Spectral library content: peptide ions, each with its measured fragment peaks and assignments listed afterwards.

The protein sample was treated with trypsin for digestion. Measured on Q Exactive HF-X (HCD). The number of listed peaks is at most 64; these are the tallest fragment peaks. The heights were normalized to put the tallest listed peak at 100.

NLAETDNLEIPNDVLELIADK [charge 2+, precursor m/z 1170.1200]
136.2931 4
200.1421 13 a2
213.1619 4
228.1372 31 b2
246.2459 4
262.1432 6 y2
282.1509 3 b3-NH3
299.1755 22 b3
300.9370 21
333.1819 22 y3
417.7874 6
417.8526 5
426.2020 5 internal PNDV
428.2195 7 b4
446.2633 12 y4
455.2903 3
529.2653 4 b5
539.2908 4 internal PNDVL
555.2447 4
556.2343 3
559.3490 10 y5
573.2567 6
626.2883 3 b6-H2O
627.2689 4 b6-NH3
630.3665 4
644.2975 10 b6
668.3344 11 internal PNDVLE
688.3943 7 y6
724.2883 4
729.4388 3
740.3326 4 b7-H2O
741.3160 7 b7-NH3
758.3422 5 b7
781.4131 10
801.4755 6 y7
854.4036 12 b8-NH3
869.4018 3
871.4276 13 b8
894.5108 5
895.4993 3
900.5585 3 y8
956.5572 5
965.4239 3
967.4493 4
982.4616 5 b9-H2O
983.4413 11 b9-NH3
1000.4780 11 b9
1001.4666 5
1055.6294 5
1080.5656 4
1096.5221 8 b10-NH3
1113.5502 9 b10
1226.6764 100 y11
1228.6984 15
1284.7354 4
1339.7622 20 y12
1341.7526 5
1414.7704 3
1468.7977 18 y13
1470.7850 4
1581.8727 4 y14
1696.9243 4
1810.9332 3 y16
1912.9921 4
Confidence: 99%

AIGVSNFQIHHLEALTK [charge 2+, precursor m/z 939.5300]
120.0823 17 Imm-F
129.1039 18 y1-H2O
136.0776 18
157.1359 21 a2
175.1211 23
185.1310 17 b2
214.1214 45
242.1527 33 b3
246.1591 52
248.1635 30 y2
272.1638 14
292.1331 14
297.1595 96
300.9301 18
309.1847 44
313.2277 26
315.1702 85
329.1872 20
361.2512 13 y3
410.2454 68 b5-H2O
428.2556 21 b5
432.2877 23 y4
476.2526 28
561.3340 14 y5
574.2812 13
605.2927 19
638.8798 18
639.3792 21
668.3160 14
674.4177 14 y6
723.8900 14 b13++
725.3420 31
725.8392 36
759.4055 20 b14++
768.3599 32
769.4141 28 y13++
781.8884 20
782.3865 24
811.4787 21 y7
815.9503 17 b15++
832.4111 42
832.9106 47
847.4655 43 y15++
867.4466 14
897.4061 56
908.4595 15
908.9537 28
917.4645 69
917.9645 100
921.4662 17
929.9699 18
930.4650 68
931.4798 44
948.5394 32 y8
1010.4948 39
1061.6355 15 y9
1147.5530 44
1189.6761 16 y10
1234.5894 46
1277.7548 16
1335.6366 33
1449.6771 65
1537.8364 29 y13
1562.7776 13
Confidence: 99%

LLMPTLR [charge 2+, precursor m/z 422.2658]
104.0545 15 Imm-M
120.0825 3
129.1040 2
143.1197 2
158.0945 1 y1-NH3
169.1359 2
171.1153 2
173.1311 2
175.1212 10 y1
181.0988 1
185.1674 8
199.1134 1
199.1830 77 a2
201.1078 1
213.1624 3
215.1421 1 internal TL
217.1400 4 internal LM-CO
226.1216 1
227.1783 55 b2
243.6583 15 y4++
245.1334 1 internal LM
271.1801 2 y2-NH3
285.1778 1
288.2056 2 y2
294.1854 1
300.9544 2
309.1796 5 y5++
313.1971 2
371.2394 1
372.7272 2
389.2556 5 y3
426.2752 1
442.2837 1
468.2988 3 y4-H2O
469.2835 6 y4-NH3
472.2941 2
485.3143 5
486.3096 100 y4
581.2946 1
582.2907 2
599.3435 2 y5-H2O
600.3247 4 y5-NH3
617.3517 82 y5
632.3844 8
672.4146 2
729.3597 2
730.4382 17 y6
743.4539 1
Confidence: 99%